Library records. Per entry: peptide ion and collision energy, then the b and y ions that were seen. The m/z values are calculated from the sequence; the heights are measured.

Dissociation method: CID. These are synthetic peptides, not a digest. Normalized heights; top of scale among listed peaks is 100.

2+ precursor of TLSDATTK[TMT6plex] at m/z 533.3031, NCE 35
215.139 17 b2
302.171 7 b3
376.276 72 y1
417.198 32 b4
426.237 43 y6^2+
477.323 100 y2
482.779 4 y7^2+
488.235 38 b5
578.371 92 y3
589.283 31 b6
649.408 22 y4
690.330 15 b7
764.435 18 y5
851.467 62 y6

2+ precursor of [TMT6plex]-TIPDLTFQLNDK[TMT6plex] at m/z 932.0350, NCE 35
331.218 20 b1
376.276 34 y1
444.302 42 b2
491.303 5 y2
605.346 11 y3
656.382 56 b4
710.388 4 y10^2+
718.430 14 y4
766.930 4 y11^2+
769.466 10 b5
846.488 8 y5
870.513 9 b6
993.557 16 y6
1017.582 6 b7
1094.604 17 y7
1145.640 10 b8
1207.688 54 y8
1258.724 7 b9
1322.715 4 y9
1372.767 4 b10
1419.768 100 y10
1487.794 33 b11
1532.852 8 y11

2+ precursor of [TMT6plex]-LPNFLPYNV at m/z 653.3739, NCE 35
232.129 2 y2
343.254 4 b1
492.245 83 y4
554.350 6 b3
605.329 5 y5
701.418 7 b4
814.502 100 b5
963.493 3 y8
1074.619 6 b7

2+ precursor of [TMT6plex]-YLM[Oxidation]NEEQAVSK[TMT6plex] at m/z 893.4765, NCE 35
376.276 33 y1
393.234 33 b1
463.308 100 y2
506.318 33 b2
562.376 33 y3
633.413 33 y4
761.472 33 y5
1133.600 33 y8
1323.645 67 b9

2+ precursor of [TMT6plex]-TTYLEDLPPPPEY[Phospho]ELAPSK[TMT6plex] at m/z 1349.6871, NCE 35
560.361 15 y3
595.329 5 b3
631.398 4 y4
708.413 5 b4
744.482 2 y5
817.407 2 y12^2+
837.456 8 b5
873.524 1 y6
952.482 84 b6
1065.567 100 b7
1116.554 3 y7
1162.619 15 b8
1245.597 2 y8
1259.672 4 b9
1439.702 19 y10
1536.755 30 y11
1633.808 91 y12
1746.892 11 y13
1861.919 2 y14

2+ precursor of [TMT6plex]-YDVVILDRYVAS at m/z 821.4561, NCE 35
393.234 12 b1
508.260 100 b2
595.320 72 y5
602.350 31 b8^2+
607.329 38 b3
625.343 1 y11^2+
683.882 31 b9^2+
706.397 83 b4
710.347 11 y6
733.416 47 b10^2+
768.935 94 b11^2+
932.565 25 b6
936.515 28 y8
1035.583 35 y9
1047.592 65 b7
1134.652 69 y10
1249.679 22 y11
1465.825 1 b10

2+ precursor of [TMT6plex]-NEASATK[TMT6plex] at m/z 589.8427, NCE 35
344.213 31 b1
376.276 34 y1
418.240 1 y6^2+
473.256 100 b2
477.323 28 y2
544.293 46 b3
548.361 31 y3
631.325 28 b4
635.393 74 y4
702.362 19 b5
706.430 99 y5
803.410 25 b6
835.472 32 y6

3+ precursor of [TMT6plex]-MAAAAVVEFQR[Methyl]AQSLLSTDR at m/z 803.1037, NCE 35
290.146 1 y2
361.211 16 b1
391.194 2 y3
432.248 16 b2
460.246 2 y8^2+
478.226 5 y4
495.764 1 y9^2+
503.285 19 b3
574.322 27 b4
580.823 5 y10^2+
591.310 6 y5
644.852 6 y11^2+
645.359 52 b5
704.394 83 y6
709.395 15 b11^2+
744.428 58 b6
744.913 6 b12^2+
782.908 9 y13^2+
791.426 15 y7
808.943 6 b13^2+
832.442 9 y14^2+
843.496 28 b7
852.459 15 b14^2+
881.976 16 y15^2+
909.001 16 b15^2+
917.495 20 y16^2+
919.484 9 y8
953.013 31 y17^2+
965.543 24 b16^2+
972.539 45 b8
988.532 43 y18^2+
990.521 22 y9
1009.059 11 b17^2+
1024.050 85 y19^2+
1059.583 3 b18^2+
1117.096 100 b19^2+
1119.607 15 b9
1160.638 2 y10
1247.666 10 b10
1417.782 1 b11
1616.878 1 b13
1816.994 1 b15

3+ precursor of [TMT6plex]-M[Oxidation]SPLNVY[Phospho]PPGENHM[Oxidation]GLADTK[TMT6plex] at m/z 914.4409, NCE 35
376.276 5 y1
377.206 4 b1
464.238 3 b2
477.323 27 y2
559.297 3 y8^2+
592.350 9 y3
616.319 8 y9^2+
663.387 11 y4
674.374 4 b4
680.840 2 y10^2+
709.351 3 y11^2+
757.877 2 y12^2+
776.472 6 y5
788.417 7 b5
806.404 46 y13^2+
833.493 21 y6
881.397 100 b13^2+
887.486 73 b6
927.918 4 y14^2+
954.915 5 b14^2+
977.453 2 y15^2+
980.528 7 y7
983.426 3 b15^2+
1034.474 3 y16^2+
1039.968 8 b16^2+
1075.486 6 b17^2+
1091.016 4 y17^2+
1117.587 1 y8
1130.516 36 b7
1133.000 14 b18^2+
1139.542 5 y18^2+
1183.058 3 y19^2+
1183.523 4 b19^2+
1227.568 1 b8
1231.630 2 y9
1381.642 2 b10
1510.685 5 b11
1514.747 2 y12
1611.800 2 y13
1624.728 2 b12

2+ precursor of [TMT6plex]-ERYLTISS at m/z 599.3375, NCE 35
193.082 5 y2
306.166 1 y3
359.213 9 b1
396.234 7 b4^2+
407.214 1 y4
420.235 4 y7^2+
446.758 42 b5^2+
503.300 53 b6^2+
515.314 11 b2
520.298 8 y5
546.816 100 b7^2+
678.377 2 b3
791.461 6 b4
839.462 9 y7
892.509 15 b5
1005.593 14 b6
1092.625 2 b7

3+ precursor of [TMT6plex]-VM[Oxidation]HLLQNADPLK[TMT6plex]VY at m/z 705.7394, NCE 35
307.170 2 b3^2+
363.712 7 b4^2+
420.254 5 b5^2+
424.776 11 y5^2+
476.274 2 b2
484.283 10 b6^2+
541.305 15 b7^2+
576.823 41 b8^2+
613.333 14 b3
634.337 100 b9^2+
638.407 9 y3
682.863 4 b10^2+
726.417 6 b4
739.405 3 b11^2+
751.492 3 y4
839.501 11 b5
848.544 54 y5
963.571 19 y6
967.560 3 b6
1034.608 6 y7
1148.651 5 y8
1152.640 1 b8
1267.667 4 b9
1276.710 1 y9